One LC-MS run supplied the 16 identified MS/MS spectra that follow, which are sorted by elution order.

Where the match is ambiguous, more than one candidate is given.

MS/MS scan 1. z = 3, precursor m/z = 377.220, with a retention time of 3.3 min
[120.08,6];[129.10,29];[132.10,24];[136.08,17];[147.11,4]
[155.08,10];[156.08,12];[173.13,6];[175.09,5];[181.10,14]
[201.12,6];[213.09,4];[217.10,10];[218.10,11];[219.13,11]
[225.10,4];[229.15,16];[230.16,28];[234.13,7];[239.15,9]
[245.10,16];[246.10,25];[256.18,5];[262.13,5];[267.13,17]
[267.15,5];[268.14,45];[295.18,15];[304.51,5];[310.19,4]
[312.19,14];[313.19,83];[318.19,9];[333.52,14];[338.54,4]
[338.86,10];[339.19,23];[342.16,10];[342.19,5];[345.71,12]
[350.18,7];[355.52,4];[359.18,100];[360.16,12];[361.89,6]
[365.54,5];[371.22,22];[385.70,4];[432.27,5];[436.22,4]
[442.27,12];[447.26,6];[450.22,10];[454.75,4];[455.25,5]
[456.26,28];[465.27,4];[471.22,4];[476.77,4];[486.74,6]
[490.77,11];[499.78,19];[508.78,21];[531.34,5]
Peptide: VRFKKDHSL
Certainty: very high, 99%
Elemental formula: C51H84N16O13; Cleavages seen: 5 of 8; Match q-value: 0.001; Precursor neutral mass: 1128.638 Da
Matched peaks: 132.10 = y1, 219.13 = y2, 471.22 = y4, 256.18 = b2, 531.34 = b4, 456.26 = b7++, 499.78 = b8++, 201.12 = y2-H2O, 239.15 = b2-NH3, 120.08 = b2-NH3++, 447.26 = b7-H2O++, 490.77 = b8-H2O++, 371.22 = p-H2O+++

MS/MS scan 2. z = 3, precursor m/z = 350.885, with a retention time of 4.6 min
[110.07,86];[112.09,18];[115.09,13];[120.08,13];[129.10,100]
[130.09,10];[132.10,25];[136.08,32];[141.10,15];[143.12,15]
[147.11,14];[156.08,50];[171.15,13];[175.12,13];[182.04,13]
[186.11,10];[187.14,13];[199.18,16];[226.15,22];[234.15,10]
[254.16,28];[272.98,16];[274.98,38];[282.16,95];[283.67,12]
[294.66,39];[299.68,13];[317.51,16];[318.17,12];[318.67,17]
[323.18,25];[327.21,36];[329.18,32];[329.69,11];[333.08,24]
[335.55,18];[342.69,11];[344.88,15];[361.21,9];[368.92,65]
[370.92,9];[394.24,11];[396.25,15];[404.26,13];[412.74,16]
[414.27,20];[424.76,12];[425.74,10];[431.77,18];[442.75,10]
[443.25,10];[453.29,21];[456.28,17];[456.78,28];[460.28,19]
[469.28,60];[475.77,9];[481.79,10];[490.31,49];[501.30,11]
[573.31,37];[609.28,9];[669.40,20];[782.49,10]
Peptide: APRKPSPKGL
Certainty: high, 90%
Elemental formula: C47H83N15O12; Cleavages seen: 6 of 9; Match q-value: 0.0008; Precursor neutral mass: 1049.633 Da
Matched peaks: 132.10 = y1, 414.27 = y4, 501.30 = y5, 299.68 = y6++, 490.31 = y9++, 327.21 = y9+++, 453.29 = b4, 431.77 = b8++, 460.28 = b9++, 481.79 = y9-NH3++, 141.10 = a2, 344.88 = p-H2O+++, 112.09 = Imm-R-NH3

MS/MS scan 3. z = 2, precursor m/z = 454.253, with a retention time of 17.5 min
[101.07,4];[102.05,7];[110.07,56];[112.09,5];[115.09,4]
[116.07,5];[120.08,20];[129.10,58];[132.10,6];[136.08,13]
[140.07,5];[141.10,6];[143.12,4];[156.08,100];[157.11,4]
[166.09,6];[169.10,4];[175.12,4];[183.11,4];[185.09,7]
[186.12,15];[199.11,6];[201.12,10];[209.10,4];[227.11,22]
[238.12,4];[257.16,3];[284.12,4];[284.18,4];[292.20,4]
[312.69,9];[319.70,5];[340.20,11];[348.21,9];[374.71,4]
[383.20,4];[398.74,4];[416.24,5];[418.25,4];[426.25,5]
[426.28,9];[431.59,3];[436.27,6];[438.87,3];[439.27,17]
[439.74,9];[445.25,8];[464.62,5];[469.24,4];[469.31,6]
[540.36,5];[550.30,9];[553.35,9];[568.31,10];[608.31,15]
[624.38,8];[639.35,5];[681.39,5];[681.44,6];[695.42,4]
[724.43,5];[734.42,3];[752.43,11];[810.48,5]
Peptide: [Gln->pyro-Glu]-QTAGKVLAH
Certainty: very high, 99%
Elemental formula: C40H66N12O12; Cleavages seen: 8 of 8; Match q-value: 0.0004; Precursor neutral mass: 906.491 Da
Matched peaks: 156.08 = y1, 227.11 = y2, 340.20 = y3, 439.27 = y4, 284.18 = y5++, 624.38 = y6, 312.69 = y6++, 695.42 = y7, 348.21 = y7++, 398.74 = y8++, 284.12 = b3, 469.24 = b5, 568.31 = b6, 681.39 = b7, 752.43 = b8, 209.10 = y2-H2O, 550.30 = b6-H2O, 734.42 = b8-H2O, 185.09 = a2, 724.43 = a8, 445.25 = p-H2O++, 186.12 = GK internal, 257.16 = AGK internal, 101.07 = Imm-Q, 110.07 = Imm-H

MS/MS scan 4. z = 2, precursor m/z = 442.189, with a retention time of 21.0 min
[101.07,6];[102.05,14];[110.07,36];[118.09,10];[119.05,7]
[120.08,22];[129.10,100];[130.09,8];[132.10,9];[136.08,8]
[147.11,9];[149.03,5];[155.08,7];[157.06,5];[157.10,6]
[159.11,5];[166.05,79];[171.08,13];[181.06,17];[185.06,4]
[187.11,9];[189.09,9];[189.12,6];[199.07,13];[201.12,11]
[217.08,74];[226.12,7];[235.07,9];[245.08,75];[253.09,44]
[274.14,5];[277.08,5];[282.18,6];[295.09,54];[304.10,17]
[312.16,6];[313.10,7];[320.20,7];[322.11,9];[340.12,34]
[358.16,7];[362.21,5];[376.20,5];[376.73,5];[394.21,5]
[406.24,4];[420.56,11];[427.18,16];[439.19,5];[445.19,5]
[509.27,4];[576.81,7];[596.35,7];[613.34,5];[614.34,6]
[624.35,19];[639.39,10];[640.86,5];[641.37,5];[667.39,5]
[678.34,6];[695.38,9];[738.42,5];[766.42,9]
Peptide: DEISVSSM[Oxidation]
Certainty: very high, 99%
Elemental formula: C34H58N8O17S; Cleavages seen: 6 of 7; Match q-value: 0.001; Precursor neutral mass: 882.363 Da
Matched peaks: 166.05 = y1, 253.09 = y2, 340.12 = y3, 439.19 = y4, 245.08 = b2, 358.16 = b3, 445.19 = b4, 189.09 = y2-CH4SO, 235.07 = y2-H2O, 322.11 = y3-H2O, 427.18 = b4-H2O, 217.08 = a2, 274.14 = SVS internal, 102.05 = Imm-E

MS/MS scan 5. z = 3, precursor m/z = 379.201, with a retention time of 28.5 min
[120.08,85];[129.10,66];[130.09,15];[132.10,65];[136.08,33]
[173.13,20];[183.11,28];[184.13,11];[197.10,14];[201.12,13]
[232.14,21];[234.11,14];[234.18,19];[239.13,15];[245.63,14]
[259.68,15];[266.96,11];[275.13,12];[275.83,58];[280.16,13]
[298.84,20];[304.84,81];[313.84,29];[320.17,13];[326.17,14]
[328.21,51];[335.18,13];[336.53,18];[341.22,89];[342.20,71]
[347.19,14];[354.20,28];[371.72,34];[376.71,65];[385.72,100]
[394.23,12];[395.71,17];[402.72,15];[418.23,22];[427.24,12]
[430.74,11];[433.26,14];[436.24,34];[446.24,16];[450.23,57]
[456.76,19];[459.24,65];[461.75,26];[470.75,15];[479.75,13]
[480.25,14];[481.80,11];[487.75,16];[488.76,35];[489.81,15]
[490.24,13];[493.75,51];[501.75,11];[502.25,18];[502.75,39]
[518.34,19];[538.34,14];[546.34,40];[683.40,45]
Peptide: LRYIHSM[Oxidation]SL
Certainty: very high, 98%
Elemental formula: C50H82N14O14S; Cleavages seen: 6 of 8; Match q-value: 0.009; Precursor neutral mass: 1134.581 Da
Matched peaks: 132.10 = y1, 433.26 = b3, 546.34 = b4, 683.40 = b5, 342.20 = b5++, 385.72 = b6++, 459.24 = b7++, 502.75 = b8++, 201.12 = y2-H2O, 376.71 = b6-H2O++, 450.23 = b7-H2O++, 493.75 = b8-H2O++, 518.34 = a4, 136.08 = Imm-Y

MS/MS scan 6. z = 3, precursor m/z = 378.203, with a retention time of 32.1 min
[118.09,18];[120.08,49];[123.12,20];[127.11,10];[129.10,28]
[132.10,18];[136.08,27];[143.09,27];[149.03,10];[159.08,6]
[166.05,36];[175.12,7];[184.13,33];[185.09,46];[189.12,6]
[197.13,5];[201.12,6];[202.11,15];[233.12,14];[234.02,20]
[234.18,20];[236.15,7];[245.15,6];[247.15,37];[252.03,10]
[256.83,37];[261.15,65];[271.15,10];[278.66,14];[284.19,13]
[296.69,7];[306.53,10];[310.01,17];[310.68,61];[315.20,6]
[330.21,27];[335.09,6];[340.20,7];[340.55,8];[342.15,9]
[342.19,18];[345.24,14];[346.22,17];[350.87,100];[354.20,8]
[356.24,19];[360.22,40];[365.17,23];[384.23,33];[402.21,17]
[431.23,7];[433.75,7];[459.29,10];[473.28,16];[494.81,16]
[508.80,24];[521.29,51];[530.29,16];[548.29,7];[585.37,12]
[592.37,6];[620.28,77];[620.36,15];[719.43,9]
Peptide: RNLHVVFTM[Oxidation]
Certainty: very high, 99%
Elemental formula: C50H81N15O13S; Cleavages seen: 7 of 8; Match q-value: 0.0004; Precursor neutral mass: 1131.587 Da
Matched peaks: 166.05 = y1, 271.15 = b2, 384.23 = b3, 521.29 = b4, 261.15 = b4++, 620.36 = b5, 310.68 = b5++, 719.43 = b6, 360.22 = b6++, 433.75 = b7++, 356.24 = a3, 592.37 = a5, 120.08 = Imm-F

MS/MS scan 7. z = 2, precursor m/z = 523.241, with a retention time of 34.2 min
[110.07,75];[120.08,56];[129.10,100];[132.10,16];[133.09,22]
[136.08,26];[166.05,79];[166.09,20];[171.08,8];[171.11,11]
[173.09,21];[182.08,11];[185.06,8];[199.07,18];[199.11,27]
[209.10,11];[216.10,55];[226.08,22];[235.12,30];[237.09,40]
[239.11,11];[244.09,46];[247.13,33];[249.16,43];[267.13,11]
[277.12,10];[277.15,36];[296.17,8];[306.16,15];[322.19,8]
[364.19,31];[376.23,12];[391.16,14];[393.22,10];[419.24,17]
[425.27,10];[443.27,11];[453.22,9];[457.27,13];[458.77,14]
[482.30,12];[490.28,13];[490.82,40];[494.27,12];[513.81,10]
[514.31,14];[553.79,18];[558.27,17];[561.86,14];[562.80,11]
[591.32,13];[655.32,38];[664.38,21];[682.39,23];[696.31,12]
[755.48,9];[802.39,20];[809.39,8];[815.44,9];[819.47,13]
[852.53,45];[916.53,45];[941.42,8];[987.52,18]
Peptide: NEFPHAIAM[Oxidation]
Certainty: very high, 99%
Elemental formula: C46H68N12O14S; Cleavages seen: 6 of 8; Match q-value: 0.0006; Precursor neutral mass: 1044.467 Da
Matched peaks: 166.05 = y1, 237.09 = y2, 558.27 = y5, 655.32 = y6, 802.39 = y7, 244.09 = b2, 391.16 = b3, 696.31 = b6, 809.39 = b7, 173.09 = y2-CH4SO, 494.27 = y5-CH4SO, 591.32 = y6-CH4SO, 226.08 = b2-H2O, 216.10 = a2, 306.16 = PHA internal, 322.19 = HAI internal, 393.22 = HAIA internal, 419.24 = PHAI internal, 453.22 = FPHA internal, 490.28 = PHAIA internal, 110.07 = Imm-H, 120.08 = Imm-F

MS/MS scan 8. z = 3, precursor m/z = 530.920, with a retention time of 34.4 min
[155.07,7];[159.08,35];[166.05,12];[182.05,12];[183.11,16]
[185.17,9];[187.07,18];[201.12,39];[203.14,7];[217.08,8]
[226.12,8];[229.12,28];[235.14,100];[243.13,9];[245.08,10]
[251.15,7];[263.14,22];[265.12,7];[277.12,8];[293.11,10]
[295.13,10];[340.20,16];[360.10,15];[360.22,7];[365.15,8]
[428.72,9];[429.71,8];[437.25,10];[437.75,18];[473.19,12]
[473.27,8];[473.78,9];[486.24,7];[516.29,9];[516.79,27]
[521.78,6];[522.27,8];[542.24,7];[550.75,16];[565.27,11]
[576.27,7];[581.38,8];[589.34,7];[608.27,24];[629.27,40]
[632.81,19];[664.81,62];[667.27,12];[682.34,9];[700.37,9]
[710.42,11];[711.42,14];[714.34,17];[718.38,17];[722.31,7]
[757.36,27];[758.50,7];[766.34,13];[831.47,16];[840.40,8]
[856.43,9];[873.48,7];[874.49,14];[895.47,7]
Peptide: YVIDEDVKSGRYM[Oxidation]
Certainty: very high, 99%
Elemental formula: C69H107N17O24S; Cleavages seen: 10 of 12; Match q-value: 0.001; Precursor neutral mass: 1589.738 Da
Matched peaks: 166.05 = y1, 542.24 = y4, 629.27 = y5, 757.36 = y6, 856.43 = y7, 428.72 = y7++, 486.24 = y8++, 550.75 = y9++, 608.27 = y10++, 664.81 = y11++, 714.34 = y12++, 263.14 = b2, 265.12 = y2-CH4SO, 565.27 = y5-CH4SO, 576.27 = y10-CH4SO++, 632.81 = y11-CH4SO++, 682.34 = y12-CH4SO++, 235.14 = a2, 360.10 = DED internal, 473.19 = IDED internal

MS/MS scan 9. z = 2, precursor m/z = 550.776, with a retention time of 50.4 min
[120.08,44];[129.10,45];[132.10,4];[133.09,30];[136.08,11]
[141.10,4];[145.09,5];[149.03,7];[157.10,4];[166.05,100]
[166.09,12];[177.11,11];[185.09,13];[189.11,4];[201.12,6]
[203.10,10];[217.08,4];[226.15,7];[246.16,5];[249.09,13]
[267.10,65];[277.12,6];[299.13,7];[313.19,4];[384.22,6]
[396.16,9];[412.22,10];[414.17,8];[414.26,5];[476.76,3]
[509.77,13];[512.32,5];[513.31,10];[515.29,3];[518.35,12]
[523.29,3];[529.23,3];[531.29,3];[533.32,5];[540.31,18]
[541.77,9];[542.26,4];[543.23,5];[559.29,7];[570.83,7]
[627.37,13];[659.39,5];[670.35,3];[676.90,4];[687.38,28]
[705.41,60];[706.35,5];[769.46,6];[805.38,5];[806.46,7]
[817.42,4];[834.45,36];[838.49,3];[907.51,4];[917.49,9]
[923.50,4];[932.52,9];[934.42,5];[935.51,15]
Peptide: KPSNIFFTM[Oxidation]
Certainty: very high, 99%
Elemental formula: C51H77N11O14S; Cleavages seen: 6 of 8; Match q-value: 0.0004; Precursor neutral mass: 1099.537 Da
Matched peaks: 166.05 = y1, 267.10 = y2, 414.17 = y3, 226.15 = b2, 313.19 = b3, 540.31 = b5, 687.38 = b6, 834.45 = b7, 203.10 = y2-CH4SO, 249.09 = y2-H2O, 396.16 = y3-H2O, 543.23 = y4-H2O, 523.29 = b5-NH3, 670.35 = b6-NH3, 817.42 = b7-NH3, 917.49 = b8-H2O, 512.32 = a5, 659.39 = a6, 541.77 = p-H2O++, 542.26 = p-NH3++, 157.10 = PS-CO internal, 185.09 = PS internal, 299.13 = PSN internal, 412.22 = PSNI internal, 559.29 = PSNIF internal, 706.35 = PSNIFF internal, 120.08 = Imm-F

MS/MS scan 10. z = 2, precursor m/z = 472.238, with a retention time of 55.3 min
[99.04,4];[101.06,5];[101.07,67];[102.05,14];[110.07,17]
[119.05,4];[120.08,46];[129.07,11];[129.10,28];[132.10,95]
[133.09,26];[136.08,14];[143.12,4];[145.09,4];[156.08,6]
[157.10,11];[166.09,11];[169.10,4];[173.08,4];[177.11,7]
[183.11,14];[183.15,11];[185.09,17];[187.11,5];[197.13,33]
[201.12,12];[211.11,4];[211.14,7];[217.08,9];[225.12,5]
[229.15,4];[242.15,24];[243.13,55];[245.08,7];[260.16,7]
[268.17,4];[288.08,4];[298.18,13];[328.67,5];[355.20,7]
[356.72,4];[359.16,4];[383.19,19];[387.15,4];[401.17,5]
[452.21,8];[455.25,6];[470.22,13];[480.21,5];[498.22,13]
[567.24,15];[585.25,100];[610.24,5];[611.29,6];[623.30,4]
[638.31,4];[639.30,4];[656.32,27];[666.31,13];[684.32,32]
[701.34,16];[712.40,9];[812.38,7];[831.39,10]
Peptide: SPIGDDVQL
Certainty: very high, 99%
Elemental formula: C40H66N10O16; Cleavages seen: 7 of 8; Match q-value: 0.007; Precursor neutral mass: 942.461 Da
Matched peaks: 132.10 = y1, 260.16 = y2, 185.09 = b2, 298.18 = b3, 355.20 = b4, 470.22 = b5, 585.25 = b6, 684.32 = b7, 812.38 = b8, 242.15 = y2-H2O, 243.13 = y2-NH3, 452.21 = b5-H2O, 567.24 = b6-H2O, 666.31 = b7-H2O, 157.10 = a2, 656.32 = a7, 183.15 = PI-CO internal, 211.14 = PI internal, 268.17 = PIG internal, 288.08 = GDD internal, 383.19 = PIGD internal, 387.15 = GDDV internal, 401.17 = IGDD internal, 498.22 = PIGDD internal, 101.07 = Imm-Q

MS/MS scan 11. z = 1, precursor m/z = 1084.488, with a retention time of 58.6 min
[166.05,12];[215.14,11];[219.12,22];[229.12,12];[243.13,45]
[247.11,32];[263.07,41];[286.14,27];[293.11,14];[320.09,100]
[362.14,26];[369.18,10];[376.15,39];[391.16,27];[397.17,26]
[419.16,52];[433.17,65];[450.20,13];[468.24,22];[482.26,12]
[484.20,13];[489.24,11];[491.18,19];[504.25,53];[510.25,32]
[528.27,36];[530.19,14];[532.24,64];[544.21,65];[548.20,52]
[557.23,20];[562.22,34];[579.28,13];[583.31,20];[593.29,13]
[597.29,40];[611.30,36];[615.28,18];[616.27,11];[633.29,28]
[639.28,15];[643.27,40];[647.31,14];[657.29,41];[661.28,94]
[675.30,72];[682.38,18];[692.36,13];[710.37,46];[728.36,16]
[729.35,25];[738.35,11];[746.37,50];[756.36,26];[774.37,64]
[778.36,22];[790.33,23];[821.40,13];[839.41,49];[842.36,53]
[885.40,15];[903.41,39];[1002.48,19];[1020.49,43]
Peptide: LELGDM[Oxidation]VEY
Certainty: very high, 99%
Elemental formula: C47H73N9O18S; Cleavages seen: 5 of 8; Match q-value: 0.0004; Precursor neutral mass: 1083.481 Da
Matched peaks: 557.23 = y4, 842.36 = y7, 243.13 = b2, 528.27 = b5, 675.30 = b6, 774.37 = b7, 903.41 = b8, 293.11 = y2-H2O, 778.36 = y7-CH4SO, 510.25 = b5-H2O, 611.30 = b6-CH4SO, 657.29 = b6-H2O, 710.37 = b7-CH4SO, 756.36 = b7-H2O, 839.41 = b8-CH4SO, 885.40 = b8-H2O, 215.14 = a2, 647.31 = a6, 746.37 = a7, 1020.49 = p-CH4SO, 286.14 = LGD internal, 320.09 = GDM[Oxidation] internal, 362.14 = DM[Oxidation]V internal, 376.15 = M[Oxidation]VE internal, 419.16 = GDM[Oxidation]V internal, 433.17 = LGDM[Oxidation] internal, 491.18 = DM[Oxidation]VE internal

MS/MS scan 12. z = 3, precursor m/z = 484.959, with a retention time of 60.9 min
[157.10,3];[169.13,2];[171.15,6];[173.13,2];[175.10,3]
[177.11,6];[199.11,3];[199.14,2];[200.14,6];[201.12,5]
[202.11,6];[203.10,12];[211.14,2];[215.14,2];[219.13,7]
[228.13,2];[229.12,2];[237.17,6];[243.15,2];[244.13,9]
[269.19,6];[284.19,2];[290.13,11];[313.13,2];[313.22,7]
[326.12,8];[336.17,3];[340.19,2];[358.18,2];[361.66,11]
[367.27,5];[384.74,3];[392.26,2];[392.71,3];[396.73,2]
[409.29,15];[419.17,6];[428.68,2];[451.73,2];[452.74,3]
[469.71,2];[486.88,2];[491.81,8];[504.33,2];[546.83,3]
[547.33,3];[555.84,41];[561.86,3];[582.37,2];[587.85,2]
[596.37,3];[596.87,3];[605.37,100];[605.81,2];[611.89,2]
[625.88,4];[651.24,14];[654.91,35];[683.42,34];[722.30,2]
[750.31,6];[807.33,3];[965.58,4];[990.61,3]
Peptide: SGVVQALRGRLLPS
Certainty: high, 90%
Elemental formula: C63H113N21O18; Cleavages seen: 6 of 13; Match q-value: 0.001; Precursor neutral mass: 1451.855 Da
Matched peaks: 203.10 = y2, 491.81 = y9++, 555.84 = y10++, 605.37 = y11++, 654.91 = y12++, 683.42 = y13++, 244.13 = b3, 625.88 = b12++, 284.19 = y5-H2O++, 965.58 = y9-NH3, 546.83 = y10-H2O++, 547.33 = y10-NH3++, 596.37 = y11-H2O++, 157.10 = GV internal, 171.15 = VV-CO internal, 199.14 = VV internal, 200.14 = VQ-CO internal, 211.14 = LP internal, 228.13 = VQ internal, 596.87 = y11-H2O++ M+1

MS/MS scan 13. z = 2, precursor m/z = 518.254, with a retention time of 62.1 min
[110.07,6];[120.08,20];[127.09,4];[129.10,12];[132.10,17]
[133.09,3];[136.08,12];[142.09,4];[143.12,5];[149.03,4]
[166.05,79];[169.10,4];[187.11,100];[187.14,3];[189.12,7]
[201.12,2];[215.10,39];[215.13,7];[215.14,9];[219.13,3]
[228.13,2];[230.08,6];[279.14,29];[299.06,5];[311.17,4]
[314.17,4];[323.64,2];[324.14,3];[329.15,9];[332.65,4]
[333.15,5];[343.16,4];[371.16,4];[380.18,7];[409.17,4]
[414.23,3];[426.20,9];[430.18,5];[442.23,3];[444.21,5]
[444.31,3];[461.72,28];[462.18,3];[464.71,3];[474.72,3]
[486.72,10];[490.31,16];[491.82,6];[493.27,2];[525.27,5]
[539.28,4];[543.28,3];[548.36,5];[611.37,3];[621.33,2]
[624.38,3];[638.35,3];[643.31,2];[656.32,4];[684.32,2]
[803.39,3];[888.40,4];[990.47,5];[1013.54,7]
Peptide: DVVDNLTLM[Oxidation]
Certainty: very high, 99%
Elemental formula: C43H74N10O17S; Cleavages seen: 6 of 8; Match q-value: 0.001; Precursor neutral mass: 1034.493 Da
Matched peaks: 166.05 = y1, 279.14 = y2, 380.18 = y3, 493.27 = y4, 215.10 = b2, 314.17 = b3, 215.14 = y2-CH4SO, 803.39 = y7-H2O, 187.11 = a2, 228.13 = NL internal, 230.08 = DN internal, 329.15 = VDN internal, 343.16 = DNL internal, 442.23 = VDNL internal, 444.21 = DNLT internal

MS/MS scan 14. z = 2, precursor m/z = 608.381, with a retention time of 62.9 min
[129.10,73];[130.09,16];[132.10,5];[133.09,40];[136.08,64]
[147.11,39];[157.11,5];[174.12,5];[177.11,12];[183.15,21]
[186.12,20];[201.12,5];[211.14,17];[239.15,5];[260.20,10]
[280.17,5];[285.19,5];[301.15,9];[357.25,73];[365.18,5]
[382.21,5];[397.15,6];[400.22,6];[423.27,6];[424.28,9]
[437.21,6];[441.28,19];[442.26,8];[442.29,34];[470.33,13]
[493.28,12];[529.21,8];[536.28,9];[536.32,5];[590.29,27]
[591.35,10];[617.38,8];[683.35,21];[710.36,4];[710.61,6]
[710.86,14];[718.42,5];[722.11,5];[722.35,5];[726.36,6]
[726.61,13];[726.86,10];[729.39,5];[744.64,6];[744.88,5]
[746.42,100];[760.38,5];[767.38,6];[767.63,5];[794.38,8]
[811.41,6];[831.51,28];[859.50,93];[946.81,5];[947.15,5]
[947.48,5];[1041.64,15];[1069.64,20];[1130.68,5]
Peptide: RYIALEIPLK
Certainty: high, 90%
Elemental formula: C58H98N14O14; Cleavages seen: 5 of 9; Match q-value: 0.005; Precursor neutral mass: 1214.747 Da
Matched peaks: 147.11 = y1, 260.20 = y2, 357.25 = y3, 470.33 = y4, 617.38 = b5, 746.42 = b6, 859.50 = b7, 1069.64 = b9, 129.10 = y1-H2O, 130.09 = y1-NH3, 729.39 = b6-NH3, 718.42 = a6, 831.51 = a7, 1041.64 = a9, 183.15 = IP-CO internal, 211.14 = IP internal, 136.08 = Imm-Y

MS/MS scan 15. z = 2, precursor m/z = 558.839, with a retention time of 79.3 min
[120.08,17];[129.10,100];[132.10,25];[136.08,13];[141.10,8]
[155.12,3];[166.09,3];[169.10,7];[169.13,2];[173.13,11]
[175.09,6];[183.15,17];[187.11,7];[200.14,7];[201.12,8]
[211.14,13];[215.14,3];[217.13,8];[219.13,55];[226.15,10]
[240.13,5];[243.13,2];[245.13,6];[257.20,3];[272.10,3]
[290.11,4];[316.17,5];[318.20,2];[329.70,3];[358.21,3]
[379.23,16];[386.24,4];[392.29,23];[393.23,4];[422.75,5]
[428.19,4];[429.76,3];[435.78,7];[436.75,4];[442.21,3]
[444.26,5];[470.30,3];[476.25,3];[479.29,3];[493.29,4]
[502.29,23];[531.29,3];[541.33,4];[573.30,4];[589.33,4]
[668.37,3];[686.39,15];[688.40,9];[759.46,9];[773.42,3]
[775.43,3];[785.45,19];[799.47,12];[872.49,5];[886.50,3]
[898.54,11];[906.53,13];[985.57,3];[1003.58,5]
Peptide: LPFAKEIVSL
Certainty: very high, 99%
Elemental formula: C54H89N11O14; Cleavages seen: 7 of 9; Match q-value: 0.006; Precursor neutral mass: 1115.663 Da
Matched peaks: 132.10 = y1, 219.13 = y2, 318.20 = y3, 759.46 = y7, 906.53 = y8, 1003.58 = y9, 502.29 = y9++, 211.14 = b2, 358.21 = b3, 686.39 = b6, 799.47 = b7, 898.54 = b8, 985.57 = b9, 493.29 = b9++, 201.12 = y2-H2O, 668.37 = b6-H2O, 183.15 = a2, 316.17 = PFA internal, 444.26 = PFAK internal, 470.30 = KEIV internal, 476.25 = FAKE internal, 573.30 = PFAKE internal, 120.08 = Imm-F

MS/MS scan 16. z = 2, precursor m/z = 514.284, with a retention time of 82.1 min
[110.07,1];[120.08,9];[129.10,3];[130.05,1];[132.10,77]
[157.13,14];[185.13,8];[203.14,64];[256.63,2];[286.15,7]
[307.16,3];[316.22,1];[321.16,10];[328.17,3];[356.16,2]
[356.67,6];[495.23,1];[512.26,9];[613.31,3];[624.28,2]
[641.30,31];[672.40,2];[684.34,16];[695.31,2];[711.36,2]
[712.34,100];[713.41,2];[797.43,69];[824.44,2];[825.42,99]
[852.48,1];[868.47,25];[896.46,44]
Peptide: [Gln->pyro-Glu]-QPFREAIAL
Certainty: very high, 99%
Elemental formula: C48H74N12O13; Cleavages seen: 6 of 8; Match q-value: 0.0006; Precursor neutral mass: 1026.553 Da
Matched peaks: 132.10 = y1, 203.14 = y2, 316.22 = y3, 672.40 = y6, 356.16 = b3, 512.26 = b4, 256.63 = b4++, 641.30 = b5, 321.16 = b5++, 712.34 = b6, 356.67 = b6++, 825.42 = b7, 896.46 = b8, 185.13 = y2-H2O, 495.23 = b4-NH3, 624.28 = b5-NH3, 695.31 = b6-NH3, 328.17 = a3, 613.31 = a5, 684.34 = a6, 797.43 = a7, 868.47 = a8, 286.15 = RE internal, 120.08 = Imm-F

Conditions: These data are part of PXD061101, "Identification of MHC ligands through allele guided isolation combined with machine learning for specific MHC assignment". Sample from Homo sapiens. The sample: strain: LP-1; material: cell line MHC class I immunopeptides; extract: sequential acetonitrile elution (mix). No enzymatic digestion preceded the measurement of these peptides. These are HCD spectra acquired on Q Exactive.